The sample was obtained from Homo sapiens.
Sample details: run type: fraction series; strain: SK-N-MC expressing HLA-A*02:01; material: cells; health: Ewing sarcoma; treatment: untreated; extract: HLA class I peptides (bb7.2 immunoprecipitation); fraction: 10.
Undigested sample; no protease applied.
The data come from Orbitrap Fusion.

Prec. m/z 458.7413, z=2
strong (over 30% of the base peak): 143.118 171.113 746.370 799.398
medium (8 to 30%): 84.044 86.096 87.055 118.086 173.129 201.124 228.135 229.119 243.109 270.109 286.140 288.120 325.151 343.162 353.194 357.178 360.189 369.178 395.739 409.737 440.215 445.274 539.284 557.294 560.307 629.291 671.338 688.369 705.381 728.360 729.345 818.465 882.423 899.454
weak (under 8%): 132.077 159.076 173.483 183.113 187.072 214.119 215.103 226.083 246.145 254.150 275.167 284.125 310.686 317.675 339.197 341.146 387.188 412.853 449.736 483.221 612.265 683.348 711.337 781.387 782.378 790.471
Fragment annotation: 118.086: y1 +V; 246.145: y2 +Q; 360.189: y3 +N; 560.307: y5 +TV; 746.370: y7 +DA; 171.113: b2 +AV; 286.140: b3 +D; 357.178: b4 +A; 557.294: b6 +TV; 671.338: b7 +N; 799.398: b8 +Q; 228.135: y2-H2O; 229.119: y2-NH3; 343.162: y3-NH3; 728.360: y7-H2O; 729.345: y7-NH3; 440.215: b5-H2O; 539.284: b6-H2O; 781.387: b8-H2O; 143.118: a2; 449.736: prec-H2O++; 159.076: int DA-CO; 173.129: int TV-CO; 183.113: int TV-H2O; 187.072: int DA; 201.124: int TV; 214.119: int VN; 215.103: int VD; 243.109: int NQ; 270.109: int DAT-H2O; 288.120: int DAT; 387.188: int VDAT; 84.044: immonium Q-NH3; 87.055: immonium N
Possible peptides: {"AVDATVNQV": "99%"}
Chemical formula: C38H65N11O15; Calculated monoisotopic mass: 915.4662 Da; Backbone bonds with an ion: 6 of 8; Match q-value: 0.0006; Protein match: Protein disulfide-isomerase A6 (PDIA6, Q15084); Protein positions: 219-227; Species: Homo sapiens; Precursor neutral mass: 915.468 Da